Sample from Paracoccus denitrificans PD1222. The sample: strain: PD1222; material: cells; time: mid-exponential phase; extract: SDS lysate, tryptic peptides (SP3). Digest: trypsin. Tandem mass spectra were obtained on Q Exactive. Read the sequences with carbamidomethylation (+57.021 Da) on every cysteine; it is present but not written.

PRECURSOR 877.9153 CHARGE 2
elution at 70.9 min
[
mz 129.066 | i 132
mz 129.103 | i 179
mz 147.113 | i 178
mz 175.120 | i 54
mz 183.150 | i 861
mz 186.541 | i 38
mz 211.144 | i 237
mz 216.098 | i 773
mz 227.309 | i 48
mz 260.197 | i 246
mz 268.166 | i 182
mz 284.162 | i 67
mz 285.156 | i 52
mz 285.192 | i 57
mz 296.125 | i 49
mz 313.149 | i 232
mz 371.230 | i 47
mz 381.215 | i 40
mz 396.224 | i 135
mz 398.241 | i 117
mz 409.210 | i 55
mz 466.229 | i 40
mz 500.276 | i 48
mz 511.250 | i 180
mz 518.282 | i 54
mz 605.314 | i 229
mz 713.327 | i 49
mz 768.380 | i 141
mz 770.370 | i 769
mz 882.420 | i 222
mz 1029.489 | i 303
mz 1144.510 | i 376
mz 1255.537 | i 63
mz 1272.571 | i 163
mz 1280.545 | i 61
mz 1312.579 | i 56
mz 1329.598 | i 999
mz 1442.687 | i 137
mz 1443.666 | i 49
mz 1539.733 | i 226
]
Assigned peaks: y(1)-H2O = 129.103 | y(1) = 147.113 | int. PL-CO = 183.150 | int. PL = 211.144 | b(2) = 216.098 | y(2) = 260.197 | int. PLG = 268.166 | a(3) = 285.156 | b(3)-NH3 = 296.125 | b(3) = 313.149 | y(3)-H2O = 371.230 | int. PLGQ = 396.224 | b(4)-NH3 = 409.210 | b(5)-NH3 = 466.229 | y(4)-H2O = 500.276 | int. PLGQD = 511.250 | y(4) = 518.282 | y(5) = 605.314 | y(12)-NH3 2+ = 713.327 | y(6) = 768.380 | y(13) 2+ = 770.370 | y(7) = 882.420 | y(8) = 1029.489 | y(9) = 1144.510 | y(10)-NH3 = 1255.537 | y(10) = 1272.571 | y(11)-NH3 = 1312.579 | y(11) = 1329.598 | y(12) = 1442.687 | y(13) = 1539.733
Proposed peptide: TNPLGQDFNYSEELK
Probability: 99%
Other contenders: none in contention
Modified residues: none
Calculated mass: 1753.8159 Da
Precursor mass error: +0.1 ppm
Explained intensity: 92%
Bonds covered: 12 of 14
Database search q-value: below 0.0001
Source protein: Catalase-peroxidase (katG, A1B4Z0)
Protein's organism: Paracoccus denitrificans
Neutral mass: 1753.816 Da
Order not fixed by the main ion series: T1-N2